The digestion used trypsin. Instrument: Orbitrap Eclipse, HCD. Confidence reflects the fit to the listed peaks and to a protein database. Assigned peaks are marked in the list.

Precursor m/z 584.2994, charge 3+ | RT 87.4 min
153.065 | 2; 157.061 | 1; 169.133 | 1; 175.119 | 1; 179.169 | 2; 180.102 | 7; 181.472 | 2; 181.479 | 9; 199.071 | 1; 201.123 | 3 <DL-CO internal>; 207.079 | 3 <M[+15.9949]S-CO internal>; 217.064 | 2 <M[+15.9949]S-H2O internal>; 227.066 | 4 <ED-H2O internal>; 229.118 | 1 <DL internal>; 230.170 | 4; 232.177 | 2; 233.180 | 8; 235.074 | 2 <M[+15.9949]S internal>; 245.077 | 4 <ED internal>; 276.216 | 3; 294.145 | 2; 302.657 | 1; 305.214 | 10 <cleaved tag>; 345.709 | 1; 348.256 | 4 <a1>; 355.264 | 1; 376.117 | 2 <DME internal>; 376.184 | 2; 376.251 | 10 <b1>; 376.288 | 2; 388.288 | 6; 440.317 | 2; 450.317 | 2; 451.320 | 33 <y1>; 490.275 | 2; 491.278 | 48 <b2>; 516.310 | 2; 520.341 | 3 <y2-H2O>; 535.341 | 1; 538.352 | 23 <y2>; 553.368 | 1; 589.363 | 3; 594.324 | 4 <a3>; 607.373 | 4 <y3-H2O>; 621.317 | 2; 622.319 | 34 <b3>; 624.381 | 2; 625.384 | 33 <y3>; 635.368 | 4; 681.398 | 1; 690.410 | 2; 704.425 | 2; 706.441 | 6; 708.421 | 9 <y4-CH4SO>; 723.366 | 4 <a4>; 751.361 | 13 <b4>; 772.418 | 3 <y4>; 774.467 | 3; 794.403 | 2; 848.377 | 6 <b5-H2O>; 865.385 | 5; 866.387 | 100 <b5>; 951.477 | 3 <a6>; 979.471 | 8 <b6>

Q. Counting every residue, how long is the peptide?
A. Residue count: 10.

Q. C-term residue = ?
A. K, lysine.

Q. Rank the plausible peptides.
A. [+304.2071]-ADMEDLM[+15.9949]SSK[+304.2071]
ID confidence: 99%
Other contenders: -

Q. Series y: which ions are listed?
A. y1, y2, y3 and y4.

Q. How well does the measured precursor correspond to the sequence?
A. The calculated m/z comes out at 584.2997, for an error of -0.6 ppm.